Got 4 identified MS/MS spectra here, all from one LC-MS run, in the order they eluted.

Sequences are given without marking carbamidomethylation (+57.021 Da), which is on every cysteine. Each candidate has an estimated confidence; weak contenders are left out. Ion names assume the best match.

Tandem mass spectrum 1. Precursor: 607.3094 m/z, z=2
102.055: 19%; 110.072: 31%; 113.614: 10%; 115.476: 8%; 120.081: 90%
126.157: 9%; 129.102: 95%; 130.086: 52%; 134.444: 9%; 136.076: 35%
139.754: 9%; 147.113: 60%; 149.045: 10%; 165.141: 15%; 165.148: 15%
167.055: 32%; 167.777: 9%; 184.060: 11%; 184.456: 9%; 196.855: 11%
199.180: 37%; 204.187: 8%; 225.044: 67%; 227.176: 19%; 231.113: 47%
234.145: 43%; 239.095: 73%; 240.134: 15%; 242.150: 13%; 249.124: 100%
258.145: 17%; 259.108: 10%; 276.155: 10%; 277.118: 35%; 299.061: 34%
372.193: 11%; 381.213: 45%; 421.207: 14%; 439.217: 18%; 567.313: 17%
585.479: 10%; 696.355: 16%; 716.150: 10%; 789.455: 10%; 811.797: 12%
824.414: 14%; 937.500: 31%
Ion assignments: 102.055 -> a1, 120.081 -> imm(F), 129.102 -> y1-H2O, 130.086 -> y1-NH3, 136.076 -> imm(Y), 147.113 -> y1, 242.150 -> int LQ, 249.124 -> a2, 258.145 -> y2-H2O, 259.108 -> b2-H2O, 276.155 -> y2, 277.118 -> b2, 372.193 -> b3-H2O, 421.207 -> y3-H2O, 439.217 -> y3, 567.313 -> y4, 696.355 -> y5, 824.414 -> y6, 937.500 -> y7
Potential peptides:
1. EFLQEKYEK, probability 0.99
PTMs: none
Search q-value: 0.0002

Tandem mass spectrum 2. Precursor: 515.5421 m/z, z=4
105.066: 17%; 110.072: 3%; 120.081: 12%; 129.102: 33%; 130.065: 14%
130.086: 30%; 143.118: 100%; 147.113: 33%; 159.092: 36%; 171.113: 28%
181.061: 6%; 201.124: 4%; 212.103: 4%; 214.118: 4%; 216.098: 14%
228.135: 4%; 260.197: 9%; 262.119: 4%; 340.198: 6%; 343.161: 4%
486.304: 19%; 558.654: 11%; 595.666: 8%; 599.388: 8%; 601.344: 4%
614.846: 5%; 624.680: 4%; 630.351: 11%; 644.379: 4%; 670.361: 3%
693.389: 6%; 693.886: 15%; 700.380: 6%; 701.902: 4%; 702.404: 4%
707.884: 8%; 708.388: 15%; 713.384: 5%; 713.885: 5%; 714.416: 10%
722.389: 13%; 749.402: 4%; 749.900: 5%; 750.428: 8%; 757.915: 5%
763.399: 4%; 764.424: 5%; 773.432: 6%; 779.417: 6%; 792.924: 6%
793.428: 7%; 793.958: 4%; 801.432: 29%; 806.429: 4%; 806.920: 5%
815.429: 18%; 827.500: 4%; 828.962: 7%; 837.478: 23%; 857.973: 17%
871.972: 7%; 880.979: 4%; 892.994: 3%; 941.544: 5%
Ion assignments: 129.102 -> y1-H2O, 130.086 -> y1-NH3, 143.118 -> a2, 147.113 -> y1, 159.092 -> imm(W), 171.113 -> b2, 201.124 -> int LS, 216.098 -> int SQ, 260.197 -> y2, 558.654 -> y14+++, 601.344 -> y15+++, 630.351 -> y16+++, 644.379 -> y5, 693.389 -> y11-NH3++, 701.902 -> y11++, 702.404 -> y11++ iso1, 708.388 -> b13++, 793.958 -> y13++, 828.962 -> y14-NH3++, 837.478 -> y14++, 892.994 -> y15-NH3++
Potential peptides:
1. GLSQSALPYRRSVPTWLK, probability 0.90
PTMs: none
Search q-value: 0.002
Species: Mus musculus

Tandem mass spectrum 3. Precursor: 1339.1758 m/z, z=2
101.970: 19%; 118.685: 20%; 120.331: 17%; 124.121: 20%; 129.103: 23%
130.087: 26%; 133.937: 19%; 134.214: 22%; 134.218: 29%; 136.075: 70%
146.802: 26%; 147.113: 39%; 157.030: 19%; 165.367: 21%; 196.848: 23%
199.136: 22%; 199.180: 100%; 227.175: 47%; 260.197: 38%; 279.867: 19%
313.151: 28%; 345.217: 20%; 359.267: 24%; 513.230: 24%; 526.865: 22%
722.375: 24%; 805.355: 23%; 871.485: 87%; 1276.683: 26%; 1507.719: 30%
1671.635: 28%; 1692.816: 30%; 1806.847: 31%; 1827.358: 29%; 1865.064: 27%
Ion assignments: 129.103 -> y1-H2O, 130.087 -> y1-NH3, 136.075 -> imm(Y), 147.113 -> y1, 199.180 -> a2, 227.175 -> b2, 260.197 -> y2, 313.151 -> int NPT, 359.267 -> y3, 513.230 -> int PTNAE, 805.355 -> b7-NH3, 871.485 -> y8, 1692.816 -> b15, 1806.847 -> b16
Potential peptides:
1. ILYSQCGDVMRALGQNPTNAEVLK, probability 0.90
PTMs: only the fixed ones
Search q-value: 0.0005
Species: Mus musculus

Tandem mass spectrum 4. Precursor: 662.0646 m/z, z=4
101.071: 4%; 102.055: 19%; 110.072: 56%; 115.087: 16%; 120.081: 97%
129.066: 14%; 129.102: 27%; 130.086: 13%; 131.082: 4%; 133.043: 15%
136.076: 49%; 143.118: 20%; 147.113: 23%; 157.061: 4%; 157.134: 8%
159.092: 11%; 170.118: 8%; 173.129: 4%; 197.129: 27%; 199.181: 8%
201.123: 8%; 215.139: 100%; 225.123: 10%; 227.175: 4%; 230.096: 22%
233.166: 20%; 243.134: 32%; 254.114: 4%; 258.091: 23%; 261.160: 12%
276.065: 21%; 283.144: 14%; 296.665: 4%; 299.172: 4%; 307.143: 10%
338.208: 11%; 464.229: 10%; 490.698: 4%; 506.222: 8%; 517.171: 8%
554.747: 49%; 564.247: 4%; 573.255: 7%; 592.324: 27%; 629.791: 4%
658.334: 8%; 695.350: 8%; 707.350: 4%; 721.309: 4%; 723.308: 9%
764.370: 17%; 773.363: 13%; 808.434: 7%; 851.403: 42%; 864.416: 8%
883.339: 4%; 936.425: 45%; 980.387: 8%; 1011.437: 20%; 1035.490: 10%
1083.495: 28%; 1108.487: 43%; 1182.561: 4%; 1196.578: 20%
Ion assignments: 102.055 -> a1, 120.081 -> imm(F), 129.102 -> y1-H2O, 130.086 -> y1-NH3, 133.043 -> imm(C(cam)), 136.076 -> imm(Y), 147.113 -> y1, 197.129 -> int VP, 199.181 -> int IL-CO, 215.139 -> a2, 225.123 -> b2-H2O, 227.175 -> int IL, 230.096 -> int PC-CO, 233.166 -> int LF-CO, 243.134 -> b2, 258.091 -> int PC, 261.160 -> int LF, 276.065 -> int CD, 296.665 -> y5++, 338.208 -> b3-H2O, 506.222 -> y9++, 517.171 -> int PCSGD, 554.747 -> y10++, 592.324 -> y5, 707.350 -> y6, 764.370 -> y7, 851.403 -> y8, 1011.437 -> y9, 1108.487 -> y10
Potential peptides:
1. EILFYDRILCDVPCSGDGTMRK, probability 0.90
PTMs: only the fixed ones
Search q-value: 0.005
Species: Mus musculus

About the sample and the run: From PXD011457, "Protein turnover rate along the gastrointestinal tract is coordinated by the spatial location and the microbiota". Sample from Mus musculus. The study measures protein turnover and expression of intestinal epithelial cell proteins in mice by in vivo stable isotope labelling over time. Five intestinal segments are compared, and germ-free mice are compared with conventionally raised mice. Sample conditions: fraction: SAX fraction pH 3. Protein cleavage by trypsin. Spectra were acquired by HCD fragmentation.